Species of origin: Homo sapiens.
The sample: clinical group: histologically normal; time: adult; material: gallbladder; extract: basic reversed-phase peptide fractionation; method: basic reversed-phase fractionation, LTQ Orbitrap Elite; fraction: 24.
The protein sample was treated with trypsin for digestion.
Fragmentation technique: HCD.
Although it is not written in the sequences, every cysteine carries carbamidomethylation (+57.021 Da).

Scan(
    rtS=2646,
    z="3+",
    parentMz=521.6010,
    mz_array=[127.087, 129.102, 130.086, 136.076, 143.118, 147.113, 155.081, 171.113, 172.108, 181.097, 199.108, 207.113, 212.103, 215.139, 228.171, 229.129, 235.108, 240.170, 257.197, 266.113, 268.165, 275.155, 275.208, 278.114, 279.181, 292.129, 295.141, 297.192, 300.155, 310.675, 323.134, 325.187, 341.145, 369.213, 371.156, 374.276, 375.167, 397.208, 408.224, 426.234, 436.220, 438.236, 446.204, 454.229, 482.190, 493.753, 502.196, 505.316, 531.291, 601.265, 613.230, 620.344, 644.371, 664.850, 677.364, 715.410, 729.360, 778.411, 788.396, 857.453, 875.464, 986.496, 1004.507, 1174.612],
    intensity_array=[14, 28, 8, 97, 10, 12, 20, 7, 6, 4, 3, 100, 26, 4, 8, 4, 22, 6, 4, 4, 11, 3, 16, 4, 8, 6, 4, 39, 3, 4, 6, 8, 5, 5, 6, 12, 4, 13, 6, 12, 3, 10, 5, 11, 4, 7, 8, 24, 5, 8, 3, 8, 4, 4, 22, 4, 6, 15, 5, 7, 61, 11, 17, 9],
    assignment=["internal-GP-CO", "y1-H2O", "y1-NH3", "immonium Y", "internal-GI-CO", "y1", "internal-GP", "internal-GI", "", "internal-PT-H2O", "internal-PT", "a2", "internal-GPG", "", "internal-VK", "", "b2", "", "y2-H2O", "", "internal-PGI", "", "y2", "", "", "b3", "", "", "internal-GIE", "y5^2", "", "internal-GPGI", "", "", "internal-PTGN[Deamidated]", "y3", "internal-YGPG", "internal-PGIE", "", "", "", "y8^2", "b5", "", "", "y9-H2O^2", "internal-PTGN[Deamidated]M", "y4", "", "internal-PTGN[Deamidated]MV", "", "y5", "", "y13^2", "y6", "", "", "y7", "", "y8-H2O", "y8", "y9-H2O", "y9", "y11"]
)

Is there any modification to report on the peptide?
Yes. To be listed: deamidation on N11.

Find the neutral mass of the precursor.
1561.781 Da, from (m/z − 1.00728) × 3.

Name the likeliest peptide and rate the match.
- AYGPGIEPTGN[Deamidated]MVKK (99%)

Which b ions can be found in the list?
b2, b3 and b5.